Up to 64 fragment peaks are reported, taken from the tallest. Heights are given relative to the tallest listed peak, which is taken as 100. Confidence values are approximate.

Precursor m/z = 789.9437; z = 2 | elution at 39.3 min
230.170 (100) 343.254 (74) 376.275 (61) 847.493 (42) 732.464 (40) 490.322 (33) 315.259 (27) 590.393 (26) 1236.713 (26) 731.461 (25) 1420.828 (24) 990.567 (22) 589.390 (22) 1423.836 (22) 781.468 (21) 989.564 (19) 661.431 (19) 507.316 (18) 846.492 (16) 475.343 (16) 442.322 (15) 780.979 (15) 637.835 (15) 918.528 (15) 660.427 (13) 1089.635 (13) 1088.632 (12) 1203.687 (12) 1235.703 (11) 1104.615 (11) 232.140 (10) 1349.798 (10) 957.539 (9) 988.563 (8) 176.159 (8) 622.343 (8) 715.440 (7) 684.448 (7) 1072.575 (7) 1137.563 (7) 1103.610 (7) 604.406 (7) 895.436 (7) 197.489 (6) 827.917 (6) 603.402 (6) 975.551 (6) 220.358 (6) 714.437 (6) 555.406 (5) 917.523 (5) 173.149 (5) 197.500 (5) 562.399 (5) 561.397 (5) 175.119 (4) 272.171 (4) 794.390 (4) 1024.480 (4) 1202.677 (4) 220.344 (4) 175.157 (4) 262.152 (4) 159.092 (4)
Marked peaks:
- cleaved tag, 230.170
- a1, 315.259
- b1, 343.254
- y1, 376.275
- b2, 442.322
- y2, 507.316
- b3, 555.406
- y3, 622.343
- b4, 684.448
- y5, 794.390
- y6, 895.436
- b7, 957.539
- y7, 1024.480
- b8, 1072.575
- y8, 1137.563
Best hit: [TMT6plex]-LVLETGDDMK[TMT6plex]
Estimated confidence: very strong
Formula: C63[13C]8H121N13[15N]2O22S
Theoretical neutral mass: 1577.8740 Da
Mass error: -0.8 ppm
Species: Oceanidesulfovibrio marinus
Precursor neutral mass: 1577.873 Da
Residues whose order the peaks leave open: G6-D7
Likely also present: [TMT6plex]-LFVAADQQVK[TMT6plex] (2+), giving y2 475.343, b2 490.322, b3 589.390, y3 603.402, b4 660.427, b5 731.461, b6 846.492, y6 917.523, y7 988.563

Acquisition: This sample is of Oceanidesulfovibrio marinus origin. Sample details: run type: fraction series; strain: CS1; material: cells. Proteins were subjected to digestion with trypsin. Acquired on Q Exactive Plus with HCD.